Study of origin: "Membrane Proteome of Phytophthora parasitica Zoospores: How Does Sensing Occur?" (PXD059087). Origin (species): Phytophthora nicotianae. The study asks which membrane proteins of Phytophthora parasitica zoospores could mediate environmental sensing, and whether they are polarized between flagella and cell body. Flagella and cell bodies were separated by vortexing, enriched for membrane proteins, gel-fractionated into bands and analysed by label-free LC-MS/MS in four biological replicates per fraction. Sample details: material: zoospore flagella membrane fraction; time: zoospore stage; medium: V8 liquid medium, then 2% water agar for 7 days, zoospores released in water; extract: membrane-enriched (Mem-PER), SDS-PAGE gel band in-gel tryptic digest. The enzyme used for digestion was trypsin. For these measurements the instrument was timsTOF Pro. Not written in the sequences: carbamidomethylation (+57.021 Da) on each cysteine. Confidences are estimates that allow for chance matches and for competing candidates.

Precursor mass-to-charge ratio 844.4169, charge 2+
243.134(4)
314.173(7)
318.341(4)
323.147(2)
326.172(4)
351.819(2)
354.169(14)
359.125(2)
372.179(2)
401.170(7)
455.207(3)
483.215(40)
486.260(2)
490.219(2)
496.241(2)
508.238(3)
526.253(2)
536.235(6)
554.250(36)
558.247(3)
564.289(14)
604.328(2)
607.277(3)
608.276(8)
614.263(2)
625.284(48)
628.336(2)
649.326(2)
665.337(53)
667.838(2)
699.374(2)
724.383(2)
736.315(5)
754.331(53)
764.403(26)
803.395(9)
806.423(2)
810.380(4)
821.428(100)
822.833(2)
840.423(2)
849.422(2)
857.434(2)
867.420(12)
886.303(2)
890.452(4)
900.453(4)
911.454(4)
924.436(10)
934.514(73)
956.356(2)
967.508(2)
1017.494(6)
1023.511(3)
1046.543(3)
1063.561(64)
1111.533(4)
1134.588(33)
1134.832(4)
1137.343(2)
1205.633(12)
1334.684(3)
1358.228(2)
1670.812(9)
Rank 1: (pyro)-QELEAAEIGVTQFNR [secure]
Monoisotopic mass: 1686.8213 Da; Precursor mass error: -1.2 ppm; Protein's organism: Phytophthora nicotianae; Observed mass: 1686.819 Da
Annotation:
- y7, 821.428
- y8, 934.514
- y9, 1063.561
- b7, 754.331
- y5, 665.337
- b6, 625.284
- b4, 483.215
- b5, 554.250
- y10, 1134.588
- y6, 764.403
- y4, 564.289
- b3, 354.169
- y11, 1205.633
- b8, 867.420
- b9, 924.436
- int(EAAE), 401.170
- int(LEA), 314.173
- b5-H2O, 536.235
- b7-H2O, 736.315
- a3, 326.172
- int(EL), 243.134
- y9-NH3, 1046.543
- b10, 1023.511
- y12, 1334.684
- b6-H2O, 607.277
- y13(2+), 724.383
- y12(2+), 667.838
- int(ELE), 372.179
- a5, 526.253